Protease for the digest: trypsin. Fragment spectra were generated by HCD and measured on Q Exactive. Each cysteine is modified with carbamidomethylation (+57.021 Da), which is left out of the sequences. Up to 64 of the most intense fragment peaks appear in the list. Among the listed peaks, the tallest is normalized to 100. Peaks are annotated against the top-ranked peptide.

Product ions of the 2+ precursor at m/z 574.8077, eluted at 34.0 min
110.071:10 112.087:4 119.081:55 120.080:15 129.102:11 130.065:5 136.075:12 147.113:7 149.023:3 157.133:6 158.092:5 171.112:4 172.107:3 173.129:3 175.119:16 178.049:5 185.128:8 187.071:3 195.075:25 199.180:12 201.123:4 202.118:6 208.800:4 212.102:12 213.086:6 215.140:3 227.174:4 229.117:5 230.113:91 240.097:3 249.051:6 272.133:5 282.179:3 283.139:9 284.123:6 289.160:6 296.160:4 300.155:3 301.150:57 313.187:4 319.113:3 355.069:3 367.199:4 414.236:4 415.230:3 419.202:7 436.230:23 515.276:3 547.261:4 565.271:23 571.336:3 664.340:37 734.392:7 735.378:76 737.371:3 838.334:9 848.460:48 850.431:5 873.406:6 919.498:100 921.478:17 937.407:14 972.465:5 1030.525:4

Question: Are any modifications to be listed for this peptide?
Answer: Negative.

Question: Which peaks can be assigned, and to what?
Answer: 919.498 (y9+) | 230.113 (b2+) | 735.378 (y7+) | 301.150 (b3+) | 848.460 (y8+) | 664.340 (y6+) | 436.230 (y4+) | 565.271 (y5+) | 175.119 (y1+) | 120.080 (F immonium) | 212.102 (b2-H2O+) | 283.139 (y5++) | 185.128 (int(AL)) | 419.202 (y4-NH3+) | 213.086 (b2-NH3+) | 289.160 (y3+) | 284.123 (b3-NH3+) | 202.118 (a2+) | 157.133 (int(AL-CO)) | 158.092 (y1-NH3+) | 229.117 (int(VE)) | 272.133 (y3-NH3+) | 547.261 (y5-H2O+) | 201.123 (int(VE-CO)) | 112.087 (R-NH3 immonium) | 313.187 (int(QAL)) | 1030.525 (y10-NH3+) | 414.236 (b4+) | 171.112 (int(AV)) | 300.155 (int(AVE)) | 515.276 (y10-H2O++)

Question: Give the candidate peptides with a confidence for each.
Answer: TQALAVEFGGR
Match confidence: 0.99
Competing matches: -